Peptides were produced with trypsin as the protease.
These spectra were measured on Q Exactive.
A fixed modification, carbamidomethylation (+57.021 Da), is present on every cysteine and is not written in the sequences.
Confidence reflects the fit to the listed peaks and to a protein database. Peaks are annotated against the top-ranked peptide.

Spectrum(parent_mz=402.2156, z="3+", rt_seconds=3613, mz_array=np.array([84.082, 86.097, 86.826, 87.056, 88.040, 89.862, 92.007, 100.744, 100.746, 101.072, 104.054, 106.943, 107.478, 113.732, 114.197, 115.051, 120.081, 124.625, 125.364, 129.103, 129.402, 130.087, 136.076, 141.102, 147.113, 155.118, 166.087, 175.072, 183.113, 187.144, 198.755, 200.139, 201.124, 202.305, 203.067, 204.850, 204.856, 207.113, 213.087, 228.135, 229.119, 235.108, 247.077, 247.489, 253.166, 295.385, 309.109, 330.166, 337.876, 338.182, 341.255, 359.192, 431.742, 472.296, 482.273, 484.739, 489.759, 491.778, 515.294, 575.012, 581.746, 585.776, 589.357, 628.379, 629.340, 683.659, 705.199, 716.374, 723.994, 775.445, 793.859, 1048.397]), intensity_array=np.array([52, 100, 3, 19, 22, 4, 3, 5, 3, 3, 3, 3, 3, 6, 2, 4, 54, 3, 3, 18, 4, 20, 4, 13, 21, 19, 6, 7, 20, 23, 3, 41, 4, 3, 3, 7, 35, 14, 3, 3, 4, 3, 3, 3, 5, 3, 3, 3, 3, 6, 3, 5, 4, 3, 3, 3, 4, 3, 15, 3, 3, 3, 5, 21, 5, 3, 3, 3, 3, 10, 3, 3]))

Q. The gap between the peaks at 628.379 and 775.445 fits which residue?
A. Here the gap is 147.066, a match for phenylalanine (F) with its residue mass of 147.068.

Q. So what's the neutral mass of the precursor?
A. Result 1203.625 Da; calc: (m/z − 1.00728) × 3.

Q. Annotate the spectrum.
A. 84.082 imm. K-NH3, 86.097 imm. L/I, 87.056 a1, 88.040 imm. D, 120.081 imm. F, 129.103 y1-H2O, 130.087 y1-NH3, 147.113 y1, 175.072 DS-CO internal, 200.139 a2, 201.124 LD-CO internal, 203.067 DS internal, 207.113 SF-CO internal, 213.087 PD internal, 228.135 b2, 229.119 LD internal, 235.108 SF internal, 359.192 y3, 431.742 y7(2+), 482.273 LRPD internal, 515.294 y4, 628.379 y5, 775.445 y6

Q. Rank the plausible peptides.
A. NLDSFLRPDK (confident, 99%)

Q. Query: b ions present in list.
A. b2.

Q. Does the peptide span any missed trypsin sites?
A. It has none.

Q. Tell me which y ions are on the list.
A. y1, y3, y4, y5, y6 and y7.

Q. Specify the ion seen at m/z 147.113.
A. m/z 147.113, ion y1, the last residue (K), charge 1+.